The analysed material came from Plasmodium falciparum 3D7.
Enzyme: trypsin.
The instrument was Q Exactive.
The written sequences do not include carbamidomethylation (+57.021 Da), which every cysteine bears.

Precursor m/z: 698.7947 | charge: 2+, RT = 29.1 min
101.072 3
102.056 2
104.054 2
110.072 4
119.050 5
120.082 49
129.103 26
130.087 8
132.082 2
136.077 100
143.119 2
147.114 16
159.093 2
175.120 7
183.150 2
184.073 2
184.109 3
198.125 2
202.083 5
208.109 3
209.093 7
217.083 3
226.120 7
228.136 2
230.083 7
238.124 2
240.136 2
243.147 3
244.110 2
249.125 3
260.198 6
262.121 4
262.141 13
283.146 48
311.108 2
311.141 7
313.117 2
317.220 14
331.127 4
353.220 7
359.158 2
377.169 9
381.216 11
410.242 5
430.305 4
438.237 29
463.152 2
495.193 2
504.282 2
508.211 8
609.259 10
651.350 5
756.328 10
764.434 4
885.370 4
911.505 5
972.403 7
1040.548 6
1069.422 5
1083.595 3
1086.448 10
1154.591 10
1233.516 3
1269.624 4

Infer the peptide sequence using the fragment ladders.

The 2+ precursor ion, m/z 698.7947, has neutral mass 1395.575 Da.

y series, read from the C-terminus, beginning at water plus a proton (19.018):
y1 147.114: +128.096 = K
y2 262.141: +115.027 = D
y3 377.169: +115.028 = D
y4 508.211: +131.042 = M
y5 609.259: +101.048 = T
y6 756.328: +147.069 = F
y7 885.370: +129.042 = E
y8 972.403: +87.033 = S
y9 1086.448: +114.045 = N
y10 1233.516: +147.068 = F
Subtract the last y ion from the whole peptide (MH+): 163.07 = Y

Assigned peptide YFNSEFTMDDK, theoretical mass 1395.565 Da.

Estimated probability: 0.90
Fragment ions:
136.077	imm Y
120.082	imm F
283.146	a2
129.103	y1-H2O
147.114	y1
262.141	y2
1086.448	y9
756.328	y6
609.259	y5
377.169	y3
130.087	y1-NH3
508.211	y4
311.141	b2
972.403	y8
202.083	NS internal
1069.422	y9-NH3
331.127	NSE internal
885.370	y7
262.121	FN internal
249.125	FT internal
1233.516	y10
217.083	SE internal
102.056	imm E
104.054	imm M
463.152	TMDD internal
313.117	NSE-H2O internal
495.193	b4-NH3
359.158	y3-H2O
184.073	NS-H2O internal